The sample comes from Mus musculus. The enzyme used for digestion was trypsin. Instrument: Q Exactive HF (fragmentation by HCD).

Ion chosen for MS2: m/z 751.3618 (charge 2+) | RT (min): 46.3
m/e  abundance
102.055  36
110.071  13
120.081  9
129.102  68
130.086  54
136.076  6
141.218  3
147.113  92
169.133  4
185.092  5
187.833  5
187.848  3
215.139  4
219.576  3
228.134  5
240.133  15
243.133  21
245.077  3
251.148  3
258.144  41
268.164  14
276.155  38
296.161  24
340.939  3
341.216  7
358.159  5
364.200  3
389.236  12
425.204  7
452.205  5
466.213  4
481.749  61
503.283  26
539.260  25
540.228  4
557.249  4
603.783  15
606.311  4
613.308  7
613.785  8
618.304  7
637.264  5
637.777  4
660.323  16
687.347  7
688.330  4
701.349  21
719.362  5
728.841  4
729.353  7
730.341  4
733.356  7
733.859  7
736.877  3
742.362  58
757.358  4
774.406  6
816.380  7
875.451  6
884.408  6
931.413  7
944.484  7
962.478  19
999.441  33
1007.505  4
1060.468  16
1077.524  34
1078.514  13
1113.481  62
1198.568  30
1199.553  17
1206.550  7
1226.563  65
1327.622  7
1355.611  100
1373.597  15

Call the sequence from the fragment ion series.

The precursor at m/z 751.3618, charge 2+, has a neutral mass of 1500.709 Da.

The y ions, taken from the C-terminus, build up from water plus a proton (19.018):
y1 147.113: +128.095 = K
y2 276.155: +129.042 = E
y3 389.236: +113.081 = L/I
y4 503.283: +114.047 = N
y5 618.304: +115.021 = D
y6 774.406: +156.102 = R
y7 875.451: +101.045 = T
y8 962.478: +87.027 = S
y9 1077.524: +115.046 = D
y10 1206.550: +129.026 = E
Intact peptide (MH+) less the final y ion: 295.17 = unidentified residues

Reading the b ions from the N-terminus, with a proton (1.007) as the start:
b ion 296.161: +295.154 = unidentified residues
b ion 425.204: +129.043 = E
b ion 540.228: +115.024 = D
b ion 884.408: +344.180 = unidentified residues
b ion 999.441: +115.033 = D
b ion 1113.481: +114.040 = N
b ion 1226.563: +113.082 = L/I
b ion 1355.611: +129.048 = E
From the final b ion to the whole peptide (MH+ minus water): 128.09 = K

From these steps alone: <gap 295.154>EDSTRDNLEK. L = Leu or Ile.

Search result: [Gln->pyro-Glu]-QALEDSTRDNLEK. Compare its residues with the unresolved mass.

295.154: [Gln->pyro-Glu]-QAL, 295.153 by calculation
The whole peptide comes to 1500.706 Da, against 1500.709 measured.

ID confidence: 0.99
Assignments: 147.11 y1+, 276.16 y2+, 389.24 y3+, 503.28 y4+, 618.30 y5+, 774.41 y6+, 875.45 y7+, 962.48 y8+, 481.75 y8++, 1077.52 y9+, 539.26 y9++, 1206.55 y10+, 603.78 y10++, 660.32 y11++, 296.16 b3+, 425.20 b4+, 540.23 b5+, 884.41 b8+, 999.44 b9+, 1113.48 b10+, 557.25 b10++, 1226.56 b11+, 613.79 b11++, 1355.61 b12+, 129.10 y1-H2O+, 130.09 y1-NH3+, 258.14 y2-H2O+, 944.48 y8-H2O+, 268.16 a3+, 1198.57 a11+, 742.36 p-H2O++, 215.14 int. LE-CO, 228.13 int. NL, 243.13 int. LE, 245.08 int. ED, 358.16 int. LED, 102.06 imm E